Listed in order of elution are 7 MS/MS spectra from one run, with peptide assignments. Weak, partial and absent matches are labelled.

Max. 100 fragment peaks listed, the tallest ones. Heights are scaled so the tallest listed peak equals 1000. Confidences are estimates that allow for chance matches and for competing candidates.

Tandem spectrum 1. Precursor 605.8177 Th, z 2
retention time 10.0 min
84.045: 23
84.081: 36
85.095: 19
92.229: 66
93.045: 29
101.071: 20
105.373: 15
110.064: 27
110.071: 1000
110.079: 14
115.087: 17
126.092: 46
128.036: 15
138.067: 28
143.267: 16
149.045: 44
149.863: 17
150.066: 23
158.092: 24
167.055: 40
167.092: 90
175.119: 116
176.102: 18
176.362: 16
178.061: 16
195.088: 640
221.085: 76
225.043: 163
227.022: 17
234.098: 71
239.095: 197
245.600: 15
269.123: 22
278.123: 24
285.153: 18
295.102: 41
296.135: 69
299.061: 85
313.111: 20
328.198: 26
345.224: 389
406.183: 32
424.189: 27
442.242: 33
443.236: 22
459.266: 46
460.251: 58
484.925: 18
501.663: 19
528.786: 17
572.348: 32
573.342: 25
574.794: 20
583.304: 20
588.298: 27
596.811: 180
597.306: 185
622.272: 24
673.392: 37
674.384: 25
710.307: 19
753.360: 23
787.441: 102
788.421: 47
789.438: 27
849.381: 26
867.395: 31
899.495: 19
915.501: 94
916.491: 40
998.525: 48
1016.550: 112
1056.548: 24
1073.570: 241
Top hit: HGTQNTINK(ac)R, 0.99
Cleavage: one end was not made by the enzyme
Annotated peaks:
175.119	y(1)
345.224	y(2)
459.266	y(3)
572.348	y(4)
673.392	y(5)
787.441	y(6)
915.501	y(7)
1016.550	y(8)
1073.570	y(9)
195.088	b(2)
296.135	b(3)
424.189	b(4)
158.092	y(1)-NH3
328.198	y(2)-NH3
442.242	y(3)-NH3
998.525	y(8)-H2O
1056.548	y(9)-NH3
278.123	b(3)-H2O
406.183	b(4)-H2O
849.381	b(8)-NH3
167.092	a(2)
596.811	parent-H2O²⁺
597.306	parent-NH3²⁺
285.153	NK(ac) internal
84.045	imm Q-NH3
101.071	imm Q
110.071	imm H
126.092	imm K(ac)-NH3

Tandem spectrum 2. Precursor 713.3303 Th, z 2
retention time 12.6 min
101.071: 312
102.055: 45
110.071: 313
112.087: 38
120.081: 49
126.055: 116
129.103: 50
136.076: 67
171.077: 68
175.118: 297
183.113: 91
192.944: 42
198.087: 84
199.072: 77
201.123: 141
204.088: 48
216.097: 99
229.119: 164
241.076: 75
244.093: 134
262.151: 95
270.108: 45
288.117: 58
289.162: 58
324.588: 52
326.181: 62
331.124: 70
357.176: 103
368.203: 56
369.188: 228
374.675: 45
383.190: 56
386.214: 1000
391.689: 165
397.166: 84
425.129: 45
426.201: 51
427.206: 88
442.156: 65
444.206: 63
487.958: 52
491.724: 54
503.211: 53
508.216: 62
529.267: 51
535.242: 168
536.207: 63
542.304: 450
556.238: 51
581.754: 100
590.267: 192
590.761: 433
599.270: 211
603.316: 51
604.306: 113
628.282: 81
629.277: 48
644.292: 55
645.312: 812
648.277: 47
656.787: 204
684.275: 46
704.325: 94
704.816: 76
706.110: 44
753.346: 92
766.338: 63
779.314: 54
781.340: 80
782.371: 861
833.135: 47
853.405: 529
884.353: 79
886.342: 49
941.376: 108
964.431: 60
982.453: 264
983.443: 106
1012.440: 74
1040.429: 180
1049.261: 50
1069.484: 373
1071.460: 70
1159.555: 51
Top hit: LDQSEAHCGVPNR, 0.90
Annotated peaks:
175.118	y(1)
289.162	y(2)
386.214	y(3)
542.304	y(5)
645.312	y(6)
782.371	y(7)
391.689	y(7)²⁺
853.405	y(8)
427.206	y(8)²⁺
982.453	y(9)
491.724	y(9)²⁺
1069.484	y(10)
535.242	y(10)²⁺
599.270	y(11)²⁺
656.787	y(12)²⁺
229.119	b(2)
357.176	b(3)
444.206	b(4)
644.292	b(6)
781.340	b(7)
884.353	b(8)
941.376	b(9)
1040.429	b(10)
368.203	y(3)-H2O
369.188	y(3)-NH3
628.282	y(6)-NH3
964.431	y(9)-H2O
590.267	y(11)-H2O²⁺
590.761	y(11)-NH3²⁺
648.277	y(12)-NH3²⁺
426.201	b(4)-H2O
201.123	a(2)
753.346	a(7)
704.325	parent-H2O²⁺
704.816	parent-NH3²⁺
198.087	QS-H2O internal
216.097	QS internal
241.076	HC internal
244.093	DQ internal
270.108	SEA-H2O internal
288.117	SEA internal
331.124	DQS internal
397.166	HCGV internal
101.071	imm Q
102.055	imm E
110.071	imm H
112.087	imm R-NH3

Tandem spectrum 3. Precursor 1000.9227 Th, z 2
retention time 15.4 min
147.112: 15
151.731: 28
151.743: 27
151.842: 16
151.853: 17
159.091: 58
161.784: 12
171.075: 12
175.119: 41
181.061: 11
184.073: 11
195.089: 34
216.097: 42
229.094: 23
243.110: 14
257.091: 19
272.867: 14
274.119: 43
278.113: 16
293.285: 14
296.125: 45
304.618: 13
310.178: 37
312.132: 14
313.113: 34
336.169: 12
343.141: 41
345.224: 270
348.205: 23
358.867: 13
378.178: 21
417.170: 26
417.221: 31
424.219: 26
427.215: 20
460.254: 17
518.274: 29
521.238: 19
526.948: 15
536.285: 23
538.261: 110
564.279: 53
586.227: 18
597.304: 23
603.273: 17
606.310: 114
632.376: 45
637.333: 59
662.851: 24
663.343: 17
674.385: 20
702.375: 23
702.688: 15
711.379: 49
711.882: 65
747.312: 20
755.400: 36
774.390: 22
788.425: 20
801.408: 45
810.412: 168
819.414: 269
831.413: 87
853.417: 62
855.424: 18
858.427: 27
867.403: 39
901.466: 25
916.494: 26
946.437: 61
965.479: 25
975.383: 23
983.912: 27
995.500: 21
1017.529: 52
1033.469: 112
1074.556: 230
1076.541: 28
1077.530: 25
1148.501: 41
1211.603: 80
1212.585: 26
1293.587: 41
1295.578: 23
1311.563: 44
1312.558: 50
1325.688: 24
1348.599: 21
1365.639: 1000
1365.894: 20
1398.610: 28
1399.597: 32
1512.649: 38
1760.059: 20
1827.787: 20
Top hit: WSSQNSYDSN(deam)GHVNNYK, 0.99
Annotated peaks:
147.112	y(1)
310.178	y(2)
424.219	y(3)
538.261	y(4)
637.333	y(5)
774.390	y(6)
831.413	y(7)
946.437	y(8)
1033.469	y(9)
1148.501	y(10)
1311.563	y(11)
1398.610	y(12)
1512.649	y(13)
274.119	b(2)
521.238	y(4)-NH3
343.141	b(3)-H2O
586.227	b(5)-NH3
159.091	imm W
1312.558	y(11) M+1

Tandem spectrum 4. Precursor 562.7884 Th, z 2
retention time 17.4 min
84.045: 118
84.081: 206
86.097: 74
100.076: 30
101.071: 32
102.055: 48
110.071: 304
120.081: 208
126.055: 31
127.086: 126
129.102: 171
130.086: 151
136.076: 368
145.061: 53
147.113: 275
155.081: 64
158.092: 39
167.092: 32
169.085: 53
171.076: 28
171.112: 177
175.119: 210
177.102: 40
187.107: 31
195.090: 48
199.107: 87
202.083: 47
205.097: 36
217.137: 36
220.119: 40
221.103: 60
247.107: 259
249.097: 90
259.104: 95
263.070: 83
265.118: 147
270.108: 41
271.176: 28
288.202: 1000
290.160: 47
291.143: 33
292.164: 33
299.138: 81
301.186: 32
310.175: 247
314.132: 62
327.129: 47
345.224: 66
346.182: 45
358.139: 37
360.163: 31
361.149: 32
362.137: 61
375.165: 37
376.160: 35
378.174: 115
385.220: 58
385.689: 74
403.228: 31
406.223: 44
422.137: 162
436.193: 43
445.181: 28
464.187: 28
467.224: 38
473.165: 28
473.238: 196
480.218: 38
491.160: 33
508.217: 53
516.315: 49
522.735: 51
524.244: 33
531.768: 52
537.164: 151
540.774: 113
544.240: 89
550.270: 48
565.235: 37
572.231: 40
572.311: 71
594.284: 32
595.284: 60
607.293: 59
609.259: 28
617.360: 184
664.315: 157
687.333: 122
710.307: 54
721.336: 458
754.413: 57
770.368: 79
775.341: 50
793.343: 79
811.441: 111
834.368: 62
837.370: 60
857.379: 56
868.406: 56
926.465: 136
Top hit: (+26)-TADGHTIDLR, 0.85
Annotated peaks:
175.119	y(1)
288.202	y(2)
403.228	y(3)
516.315	y(4)
617.360	y(5)
754.413	y(6)
811.441	y(7)
406.223	y(7)²⁺
926.465	y(8)
199.107	b(2)
314.132	b(3)
508.217	b(5)
609.259	b(6)
837.370	b(8)
158.092	y(1)-NH3
271.176	y(2)-NH3
385.220	y(3)-H2O
100.076	a(1)
171.112	a(2)
480.218	a(5)
467.224	HTID internal
86.097	imm L/I
110.071	imm H

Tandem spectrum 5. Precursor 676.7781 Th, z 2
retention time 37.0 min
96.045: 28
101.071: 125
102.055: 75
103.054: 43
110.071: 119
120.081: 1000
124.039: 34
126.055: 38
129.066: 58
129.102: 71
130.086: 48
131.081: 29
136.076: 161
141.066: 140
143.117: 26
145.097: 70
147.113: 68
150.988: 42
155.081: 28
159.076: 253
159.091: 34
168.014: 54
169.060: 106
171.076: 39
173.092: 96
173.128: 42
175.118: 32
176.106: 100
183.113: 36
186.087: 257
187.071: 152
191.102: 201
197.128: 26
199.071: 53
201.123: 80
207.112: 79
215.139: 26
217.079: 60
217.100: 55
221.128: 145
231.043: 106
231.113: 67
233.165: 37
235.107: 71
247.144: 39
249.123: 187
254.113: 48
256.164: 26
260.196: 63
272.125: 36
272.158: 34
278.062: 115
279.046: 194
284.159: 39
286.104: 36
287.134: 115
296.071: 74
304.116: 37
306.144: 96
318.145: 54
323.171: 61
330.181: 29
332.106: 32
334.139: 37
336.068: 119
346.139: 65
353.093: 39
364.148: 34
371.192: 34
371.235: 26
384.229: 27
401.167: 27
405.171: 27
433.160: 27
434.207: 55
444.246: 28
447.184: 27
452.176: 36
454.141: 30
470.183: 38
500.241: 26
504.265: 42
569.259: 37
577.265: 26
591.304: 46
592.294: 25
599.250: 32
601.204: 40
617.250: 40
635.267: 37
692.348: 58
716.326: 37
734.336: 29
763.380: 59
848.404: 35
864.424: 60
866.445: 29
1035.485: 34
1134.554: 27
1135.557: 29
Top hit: FSESTTVFTGQC[+45.9877], 0.90
Annotated peaks:
168.014	y(1)
296.071	y(2)
353.093	y(3)
454.141	y(4)
601.204	y(5)
235.107	b(2)
364.148	b(3)
278.062	y(2)-H2O
279.046	y(2)-NH3
336.068	y(3)-NH3
346.139	b(3)-H2O
635.267	b(6)-H2O
734.336	b(7)-H2O
207.112	a(2)
287.134	TGQ internal
306.144	FTG internal
101.071	imm Q
102.055	imm E
120.081	imm F

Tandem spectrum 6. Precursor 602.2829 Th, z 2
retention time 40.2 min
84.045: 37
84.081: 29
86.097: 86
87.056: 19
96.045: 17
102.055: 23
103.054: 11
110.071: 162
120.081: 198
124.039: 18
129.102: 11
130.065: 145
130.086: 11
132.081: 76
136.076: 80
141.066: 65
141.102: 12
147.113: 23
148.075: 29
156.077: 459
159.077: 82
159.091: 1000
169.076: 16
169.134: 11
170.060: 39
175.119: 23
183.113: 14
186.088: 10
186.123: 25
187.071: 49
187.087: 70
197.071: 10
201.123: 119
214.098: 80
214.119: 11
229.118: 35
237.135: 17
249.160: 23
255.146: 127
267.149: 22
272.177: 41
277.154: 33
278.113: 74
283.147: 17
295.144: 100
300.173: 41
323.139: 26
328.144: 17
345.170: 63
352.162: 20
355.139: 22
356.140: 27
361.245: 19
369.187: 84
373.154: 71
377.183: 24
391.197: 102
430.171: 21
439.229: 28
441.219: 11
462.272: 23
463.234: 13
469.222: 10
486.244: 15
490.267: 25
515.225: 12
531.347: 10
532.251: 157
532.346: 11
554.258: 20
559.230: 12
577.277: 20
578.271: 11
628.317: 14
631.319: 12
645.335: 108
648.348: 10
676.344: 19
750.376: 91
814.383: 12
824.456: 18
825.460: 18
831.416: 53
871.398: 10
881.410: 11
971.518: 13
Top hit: GEWWLYNVH, 0.99
Cleavage: one end was not made by the enzyme
Annotated peaks:
156.077	y(1)
255.146	y(2)
369.187	y(3)
532.251	y(4)
645.335	y(5)
831.416	y(6)
187.071	b(2)
373.154	b(3)
559.230	b(4)
237.135	y(2)-H2O
352.162	y(3)-NH3
515.225	y(4)-NH3
814.383	y(6)-NH3
355.139	b(3)-H2O
159.077	a(2)
186.123	NV-CO internal
214.119	NV internal
249.160	LY-CO internal
272.177	WL-CO internal
277.154	LY internal
278.113	YN internal
300.173	WL internal
377.183	YNV internal
391.197	LYN internal
463.234	WLY internal
490.267	LYNV internal
577.277	WLYN internal
84.045	imm E-H2O
86.097	imm L/I
87.056	imm N
102.055	imm E
110.071	imm H
136.076	imm Y
159.091	imm W

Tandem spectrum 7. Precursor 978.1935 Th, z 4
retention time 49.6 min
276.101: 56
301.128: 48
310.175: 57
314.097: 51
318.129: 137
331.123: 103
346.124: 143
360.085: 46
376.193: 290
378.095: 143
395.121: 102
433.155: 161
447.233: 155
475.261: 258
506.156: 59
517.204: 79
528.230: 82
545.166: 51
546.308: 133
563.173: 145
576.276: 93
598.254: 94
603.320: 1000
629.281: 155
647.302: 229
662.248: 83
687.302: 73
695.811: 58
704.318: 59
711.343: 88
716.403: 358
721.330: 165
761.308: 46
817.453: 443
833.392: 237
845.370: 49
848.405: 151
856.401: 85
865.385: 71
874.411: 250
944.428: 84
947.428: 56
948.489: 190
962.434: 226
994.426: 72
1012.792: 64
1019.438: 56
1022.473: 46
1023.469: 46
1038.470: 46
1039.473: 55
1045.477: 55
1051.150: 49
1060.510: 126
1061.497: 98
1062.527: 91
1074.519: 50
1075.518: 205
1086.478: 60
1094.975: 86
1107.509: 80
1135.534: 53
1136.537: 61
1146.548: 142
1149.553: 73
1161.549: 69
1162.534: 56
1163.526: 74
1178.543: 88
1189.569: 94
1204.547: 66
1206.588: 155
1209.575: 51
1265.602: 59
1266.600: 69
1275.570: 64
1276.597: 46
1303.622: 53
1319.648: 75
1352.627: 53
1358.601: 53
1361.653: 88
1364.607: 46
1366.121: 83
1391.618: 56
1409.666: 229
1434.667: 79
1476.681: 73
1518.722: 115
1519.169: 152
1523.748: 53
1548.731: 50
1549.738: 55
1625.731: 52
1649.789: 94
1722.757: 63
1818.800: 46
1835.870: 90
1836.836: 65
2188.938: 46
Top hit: DDM(ox)QGVVLPAHYEIHPW(diox)SYFDSQALEWAEHYK, 0.80
Annotated peaks:
310.175	y(2)
447.233	y(3)
576.276	y(4)
833.392	y(6)
962.434	y(7)
1075.518	y(8)
1146.548	y(9)
1361.653	y(11)
1476.681	y(12)
2188.938	y(17)
1094.975	y(17)²⁺
1163.526	y(18)²⁺
1366.121	y(21)²⁺
1012.792	y(24)³⁺
1135.534	y(28)³⁺
1265.602	y(31)³⁺
378.095	b(3)
506.156	b(4)
563.173	b(5)
662.248	b(6)
761.308	b(7)
874.411	b(8)
944.428	y(7)-H2O
1086.478	y(17)-NH3²⁺
1275.570	y(20)-H2O²⁺
314.097	b(3)-CH4SO
360.085	b(3)-H2O
545.166	b(5)-H2O
856.401	b(8)-H2O
1161.549	b(11)-H2O
1162.534	b(11)-NH3
331.123	DSQ internal
711.343	PAHYEI internal

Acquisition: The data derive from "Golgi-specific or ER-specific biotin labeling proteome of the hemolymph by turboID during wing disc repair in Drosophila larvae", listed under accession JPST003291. The sample was taken from Drosophila melanogaster. The study asks which fat body-derived humoral proteins, secreted through the Golgi, support wing imaginal disc repair in Drosophila larvae. Golgi-targeted (Mgat2-V5-TurboID), ER-targeted (BirA*G3-ER) or cytosolic (V5-TurboID) biotin ligases were expressed in the fat body. Biotinylated hemolymph proteins were profiled at 0 h and 6 h after genetic wing disc ablation, or without ablation, in three biological replicates. Larval hemolymph was collected; biotinylated proteins were captured on NeutrAvidin beads, trypsin-digested and desalted on SDB tips. Peptides ran on EASY-nLC 1200 with a C18 nano column and Q Exactive in data-dependent mode, with label-free quantification. Recorded for this sample: material: larval hemolymph; genotype: fat body Mgat2-V5-TurboID (Golgi-targeted); treatment: wing disc ablation. The enzyme used for digestion was trypsin. Recorded with HCD fragmentation (instrument: Q Exactive).